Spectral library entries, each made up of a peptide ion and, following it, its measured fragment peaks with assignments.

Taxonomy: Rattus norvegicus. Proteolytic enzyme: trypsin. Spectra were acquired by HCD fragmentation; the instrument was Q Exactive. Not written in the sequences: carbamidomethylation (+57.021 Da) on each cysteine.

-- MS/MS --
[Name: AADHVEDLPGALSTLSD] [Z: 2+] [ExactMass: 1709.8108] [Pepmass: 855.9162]
143.117[8]
147.113[10]
155.081[10] (int(PG))
169.133[6]
171.077[12] (int(ST-H2O))
171.113[6]
172.108[5]
173.129[7] (int(LS-CO))
175.119[11]
183.113[6] (int(LS-H2O))
187.145[14] (int(TL-CO))
189.087[5] (int(ST))
197.129[8] (int(TL-H2O))
199.181[5]
201.123[22] (int(LS))
212.103[11]
212.361[5]
215.139[13] (int(TL))
219.081[5]
221.077[26] (y(2))
226.118[20] (int(PGA))
238.155[5]
240.135[6]
244.166[6]
254.151[5]
266.151[12]
284.161[20] (int(LST-H2O))
300.806[10]
302.172[12] (int(LST))
311.209[10]
316.148[5] (y(3)-H2O)
334.162[11] (y(3))
339.200[16] (int(LPGA))
367.173[5] (a(4))
382.142[7]
395.166[9] (b(4))
408.224[11]
417.201[5] (y(4)-H2O)
446.692[5]
466.235[5]
491.263[7]
494.236[16] (b(5))
503.235[16] (b(10)²⁺)
509.268[6]
524.756[5]
538.754[26] (b(11)²⁺)
595.292[6] (b(12)²⁺)
623.279[6] (b(6))
680.326[5] (b(14)-H2O²⁺)
738.303[34] (b(7))
823.391[9] (a(8))
851.388[100] (b(8))
860.434[16] (y(9))
1005.464[20] (b(10))
1048.487[7]
1076.499[74] (b(11))
1090.540[8]
1159.564[6]
1189.586[21] (b(12))
1230.603[7]
1258.589[7]
1276.609[6] (b(13))
1341.636[11]
1359.642[16] (b(14)-H2O)
How sure: confident, 99%